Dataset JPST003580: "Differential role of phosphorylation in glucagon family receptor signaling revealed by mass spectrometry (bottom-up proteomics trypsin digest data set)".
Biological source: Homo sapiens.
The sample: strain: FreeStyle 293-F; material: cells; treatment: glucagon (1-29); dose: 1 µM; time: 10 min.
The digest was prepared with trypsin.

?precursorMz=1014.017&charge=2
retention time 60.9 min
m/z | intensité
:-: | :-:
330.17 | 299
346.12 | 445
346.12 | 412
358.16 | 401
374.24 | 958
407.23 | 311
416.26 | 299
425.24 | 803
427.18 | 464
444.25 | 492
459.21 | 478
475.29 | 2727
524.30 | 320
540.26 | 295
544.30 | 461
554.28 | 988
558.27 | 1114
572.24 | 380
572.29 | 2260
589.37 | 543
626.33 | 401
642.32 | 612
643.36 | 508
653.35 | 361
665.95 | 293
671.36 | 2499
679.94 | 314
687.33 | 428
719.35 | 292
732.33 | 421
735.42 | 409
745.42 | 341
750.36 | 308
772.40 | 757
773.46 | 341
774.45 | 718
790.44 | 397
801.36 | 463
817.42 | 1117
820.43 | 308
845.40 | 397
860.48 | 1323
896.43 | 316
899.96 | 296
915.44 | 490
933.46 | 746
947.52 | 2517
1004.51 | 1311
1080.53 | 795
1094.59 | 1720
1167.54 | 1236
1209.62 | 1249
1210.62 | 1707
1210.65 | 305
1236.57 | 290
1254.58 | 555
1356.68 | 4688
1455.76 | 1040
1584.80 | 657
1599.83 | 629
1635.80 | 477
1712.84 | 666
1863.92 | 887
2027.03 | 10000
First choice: LLSEEVFDFSSGQITQVK
Match confidence: 99%
Mods: none
Elemental formula: C91H143N21O31
Protein's organism: Homo sapiens
Precursor neutral mass: 2026.019 Da
Order not shown by the fragments: L1-E4, G12-I14, Q16-K18
Peak assignments:
  330.17 int(LSE)
  346.12 int(SEE)
  358.16 int(EEV)
  374.24 y3
  425.24 b4-H2O
  459.21 int(LSEE)
  475.29 y4
  544.30 a5
  554.28 b5-H2O
  572.29 b5
  643.36 a6
  653.35 b6-H2O
  671.36 b6
  773.46 y7
  860.48 y8
  915.44 b8-H2O
  933.46 b8
  947.52 y9
  1080.53 b9
  1094.59 y10
  1167.54 b10
  1209.62 y11
  1210.62 y11 iso1
  1236.57 b11-H2O
  1254.58 b11
  1356.68 y12
  1455.76 y13
  1584.80 y14
  1635.80 b15-H2O
  1863.92 b17-NH3
  2027.03 precursor